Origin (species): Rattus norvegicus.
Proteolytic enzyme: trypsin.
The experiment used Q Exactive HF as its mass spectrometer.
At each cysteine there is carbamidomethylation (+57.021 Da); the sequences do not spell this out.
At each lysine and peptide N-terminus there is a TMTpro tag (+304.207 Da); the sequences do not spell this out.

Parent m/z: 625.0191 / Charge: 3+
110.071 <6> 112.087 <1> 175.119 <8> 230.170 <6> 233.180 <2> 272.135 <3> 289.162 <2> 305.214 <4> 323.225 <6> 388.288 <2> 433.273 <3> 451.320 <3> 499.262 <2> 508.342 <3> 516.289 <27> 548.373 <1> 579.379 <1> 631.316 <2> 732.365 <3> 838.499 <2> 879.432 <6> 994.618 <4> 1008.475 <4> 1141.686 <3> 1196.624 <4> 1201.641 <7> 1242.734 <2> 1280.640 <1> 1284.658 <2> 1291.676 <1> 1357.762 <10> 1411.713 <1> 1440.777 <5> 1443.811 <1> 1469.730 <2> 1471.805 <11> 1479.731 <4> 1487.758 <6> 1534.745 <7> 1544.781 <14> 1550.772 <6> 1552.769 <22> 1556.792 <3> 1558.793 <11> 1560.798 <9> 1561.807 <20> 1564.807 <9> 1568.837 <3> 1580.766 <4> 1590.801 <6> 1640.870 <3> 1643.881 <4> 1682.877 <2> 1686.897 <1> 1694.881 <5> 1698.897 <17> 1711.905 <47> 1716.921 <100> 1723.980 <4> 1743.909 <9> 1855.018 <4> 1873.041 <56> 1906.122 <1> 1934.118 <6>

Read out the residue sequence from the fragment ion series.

In neutral form, the 3+ precursor at m/z 625.0191 has a mass of 1872.035 Da.

y ions in order from the C-terminus, measured from water plus a proton (19.018):
y1 175.119: +156.101 = R
y2 289.162: +114.043 = N
y4 516.289: +227.127 = a gap (could be A + R, or L/I + N, or Q + V, in either order)
y5 631.316: +115.027 = D
y6 732.365: +101.049 = T
y7 879.432: +147.067 = F
y8 1008.475: +129.043 = E
y9 1440.777: +432.302 = K(+304.21)
From the last y ion up to MH+: 432.27 = Q with the terminal +304.21

The b ions, taken from the N-terminus, build up from a proton (1.007):
b1 433.273: +432.266 = Q with the terminal +304.21
b3 994.618: +561.345 = a gap (could be E + K(+304.21), in either order)
b4 1141.686: +147.068 = F
b5 1242.734: +101.048 = T
b6 1357.762: +115.028 = D
b7 1471.805: +114.043 = N
Remainder from the last b ion to MH+ minus water: 383.23 = a gap that this step does not resolve

Between the cleavages of b 1471.805 and y 289.162, by the precursor mass: 113.08 = L/I

The assignment is QKEFTDNINR, and calculation gives its mass as 1872.035 Da. Caveat: nothing in these steps tells L from I.

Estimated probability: 0.99
What each peak is: y1 = 175.119, y2 = 289.162, y4 = 516.289, y5 = 631.316, y6 = 732.365, y7 = 879.432, y8 = 1008.475, y9 = 1440.777, b1 = 433.273, b3 = 994.618, b4 = 1141.686, b5 = 1242.734, b6 = 1357.762, b7 = 1471.805, y2-NH3 = 272.135, y4-NH3 = 499.262, a7 = 1443.811, precursor = 1873.041, Imm-R-NH3 = 112.087, tag ion = 305.214